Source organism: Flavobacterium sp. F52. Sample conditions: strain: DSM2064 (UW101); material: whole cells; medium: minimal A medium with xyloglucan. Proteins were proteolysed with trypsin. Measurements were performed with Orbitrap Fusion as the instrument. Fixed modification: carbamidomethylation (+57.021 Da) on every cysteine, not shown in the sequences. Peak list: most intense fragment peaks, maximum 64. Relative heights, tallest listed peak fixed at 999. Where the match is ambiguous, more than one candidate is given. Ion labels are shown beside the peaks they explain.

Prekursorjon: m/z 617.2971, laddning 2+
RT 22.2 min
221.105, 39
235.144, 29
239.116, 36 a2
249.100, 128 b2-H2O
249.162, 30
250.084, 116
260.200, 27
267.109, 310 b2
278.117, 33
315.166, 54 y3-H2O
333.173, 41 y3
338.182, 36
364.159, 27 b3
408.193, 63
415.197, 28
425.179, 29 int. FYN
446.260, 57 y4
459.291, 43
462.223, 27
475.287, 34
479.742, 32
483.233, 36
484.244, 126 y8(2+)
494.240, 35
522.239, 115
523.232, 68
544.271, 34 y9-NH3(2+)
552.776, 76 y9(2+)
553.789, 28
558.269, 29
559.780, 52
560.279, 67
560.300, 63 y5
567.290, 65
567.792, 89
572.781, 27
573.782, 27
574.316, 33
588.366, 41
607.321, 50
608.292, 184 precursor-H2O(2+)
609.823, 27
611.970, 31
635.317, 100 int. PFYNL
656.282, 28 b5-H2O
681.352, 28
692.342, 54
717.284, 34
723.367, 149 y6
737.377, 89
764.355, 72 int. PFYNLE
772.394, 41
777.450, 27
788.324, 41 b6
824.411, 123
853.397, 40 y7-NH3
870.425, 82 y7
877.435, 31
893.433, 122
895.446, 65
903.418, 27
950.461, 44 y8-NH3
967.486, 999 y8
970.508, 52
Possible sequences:
1) EHPFYNLEGK, confident, 99%
Mods: none
Monoisotopic mass: 1232.5826 Da
Bond coverage: 7 of 9
Observed mass: 1232.580 Da